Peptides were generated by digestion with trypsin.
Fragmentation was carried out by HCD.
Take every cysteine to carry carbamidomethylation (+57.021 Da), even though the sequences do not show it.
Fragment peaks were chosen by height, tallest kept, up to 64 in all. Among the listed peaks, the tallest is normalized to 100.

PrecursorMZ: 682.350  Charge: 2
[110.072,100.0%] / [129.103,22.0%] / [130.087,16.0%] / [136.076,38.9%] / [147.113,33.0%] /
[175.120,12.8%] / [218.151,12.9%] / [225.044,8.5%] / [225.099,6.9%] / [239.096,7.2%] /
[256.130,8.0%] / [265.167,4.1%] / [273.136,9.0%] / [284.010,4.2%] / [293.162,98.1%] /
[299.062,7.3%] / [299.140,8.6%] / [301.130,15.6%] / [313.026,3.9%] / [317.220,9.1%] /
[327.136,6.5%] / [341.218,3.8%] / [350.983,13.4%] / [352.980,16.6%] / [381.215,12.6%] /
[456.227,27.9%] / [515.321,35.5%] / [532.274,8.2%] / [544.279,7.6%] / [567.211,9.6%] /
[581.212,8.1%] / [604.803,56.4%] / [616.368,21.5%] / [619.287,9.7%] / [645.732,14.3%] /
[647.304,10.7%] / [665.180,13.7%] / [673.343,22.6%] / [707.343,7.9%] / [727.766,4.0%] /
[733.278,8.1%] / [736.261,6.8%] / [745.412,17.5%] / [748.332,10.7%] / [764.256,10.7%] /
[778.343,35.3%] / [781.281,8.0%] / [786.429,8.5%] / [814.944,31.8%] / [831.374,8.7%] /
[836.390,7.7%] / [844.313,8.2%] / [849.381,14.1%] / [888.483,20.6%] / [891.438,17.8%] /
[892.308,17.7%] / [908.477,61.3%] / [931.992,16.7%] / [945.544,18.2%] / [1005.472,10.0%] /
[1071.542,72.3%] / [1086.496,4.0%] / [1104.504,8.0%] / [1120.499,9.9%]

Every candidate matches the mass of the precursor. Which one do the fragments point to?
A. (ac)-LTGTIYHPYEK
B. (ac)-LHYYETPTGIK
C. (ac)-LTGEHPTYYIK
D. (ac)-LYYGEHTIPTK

(ac)-LHYYETPTGIK, choice B. b and y ions that find a matching peak: 4 for A, 14 for B, 3 for C and 2 for D.

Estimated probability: 0.99
Peak labels:
immonium H 110.072
y1-H2O 129.103
y1-NH3 130.087
immonium Y 136.076
y1 147.113
internal PTG 256.130
a2 265.167
internal HY-CO 273.136
b2 293.162
internal YY-CO 299.140
internal HY 301.130
y3 317.220
internal YY 327.136
b3 456.227
y5 515.321
y10(2+) 604.803
y6 616.368
b4 619.287
p-H2O(2+) 673.343
y7 745.412
b5 748.332
b6-H2O 831.374
b6 849.381
y8 908.477
y9 1071.542
b9-H2O 1086.496
b9 1104.504